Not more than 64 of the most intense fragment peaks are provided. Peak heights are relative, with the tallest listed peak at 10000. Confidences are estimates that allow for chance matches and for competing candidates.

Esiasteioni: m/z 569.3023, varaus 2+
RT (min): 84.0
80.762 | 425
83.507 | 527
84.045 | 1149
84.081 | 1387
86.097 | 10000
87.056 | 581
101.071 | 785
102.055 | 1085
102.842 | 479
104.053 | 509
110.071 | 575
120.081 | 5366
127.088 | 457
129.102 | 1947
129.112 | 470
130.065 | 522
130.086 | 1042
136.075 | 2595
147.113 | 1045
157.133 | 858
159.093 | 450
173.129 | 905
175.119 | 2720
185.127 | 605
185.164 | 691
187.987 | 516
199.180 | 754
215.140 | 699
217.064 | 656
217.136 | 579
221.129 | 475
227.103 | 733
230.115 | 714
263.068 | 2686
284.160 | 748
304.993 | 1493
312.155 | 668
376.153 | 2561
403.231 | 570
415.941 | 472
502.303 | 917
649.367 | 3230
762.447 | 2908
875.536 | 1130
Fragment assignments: L/I immonium = 86.097; M immonium = 104.053; F immonium = 120.081; y1 = 175.119; b2 = 263.068; b3-CH4SO = 312.155; b3 = 376.153; y3 = 403.231; y4 = 502.303; y5 = 649.367; y6 = 762.447; y7 = 875.536
Sequence: M(+15.99)DIIFVLDR [99%]
Chemical formula: C51H84N12O15S | Monoisotopic mass: 1136.5900 Da | Matched intensity: 56% | Bond coverage: 6 of 8 | Neutral mass: 1136.590 Da

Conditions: The digestion used trypsin. Fragmentation was carried out by HCD, with Q Exactive HF-X as the instrument.